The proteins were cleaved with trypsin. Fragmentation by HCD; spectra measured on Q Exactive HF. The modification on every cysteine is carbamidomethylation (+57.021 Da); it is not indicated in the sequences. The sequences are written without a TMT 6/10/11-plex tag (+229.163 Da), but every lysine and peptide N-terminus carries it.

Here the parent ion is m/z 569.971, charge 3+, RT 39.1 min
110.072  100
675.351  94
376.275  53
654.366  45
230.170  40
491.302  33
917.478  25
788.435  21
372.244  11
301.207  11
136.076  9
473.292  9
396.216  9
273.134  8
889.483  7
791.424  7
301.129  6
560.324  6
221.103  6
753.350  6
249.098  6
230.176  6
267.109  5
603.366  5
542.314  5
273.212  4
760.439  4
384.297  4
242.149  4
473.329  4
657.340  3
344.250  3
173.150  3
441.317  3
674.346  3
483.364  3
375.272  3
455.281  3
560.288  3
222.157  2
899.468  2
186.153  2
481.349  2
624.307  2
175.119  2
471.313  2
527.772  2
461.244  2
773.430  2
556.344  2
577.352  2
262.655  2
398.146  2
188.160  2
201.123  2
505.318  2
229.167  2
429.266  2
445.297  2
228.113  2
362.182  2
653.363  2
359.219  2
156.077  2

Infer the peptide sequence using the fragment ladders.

Precursor (3+) at m/z 569.971: neutral mass 1706.891 Da.

For the y series, read from the C-terminus and start from water plus a proton (19.018):
y1 376.275: +357.257 = K(+229.16)
y2 491.302: +115.027 = D
y3 654.366: +163.064 = Y
y4 791.424: +137.058 = H
Spacing between the final y ion and MH+: 916.47 = unidentified residues

b ions read from the N-terminal end; the starting point is a proton (1.007):
b1 301.207: +300.200 = A with the terminal +229.16
b2 372.244: +71.037 = A
b3 473.292: +101.048 = T
b4 560.324: +87.032 = S
b5 675.351: +115.027 = D
b6 788.435: +113.084 = L/I
b7 917.478: +129.043 = E

The peptide matched here is AATSDLEHYDK; its mass is calculated as 1706.888 Da. The masses do not tell L from I, so that choice is not read from the ladders.

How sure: secure, 99%
Fragment assignments:
110.072 Imm-H
136.076 Imm-Y
230.170 cleaved tag
249.098 EH-18 internal
267.109 EH internal
273.134 HY-28 internal
273.212 a1
301.129 HY internal
301.207 b1
344.250 a2
372.244 b2
376.275 y1
396.216 y4(2+)
445.297 a3
455.281 b3-18
473.292 b3
491.302 y2
527.772 b8(2+)
542.314 b4-18
560.324 b4
654.366 y3
657.340 b5-18
675.351 b5
760.439 a6
788.435 b6
791.424 y4
889.483 a7
899.468 b7-18
917.478 b7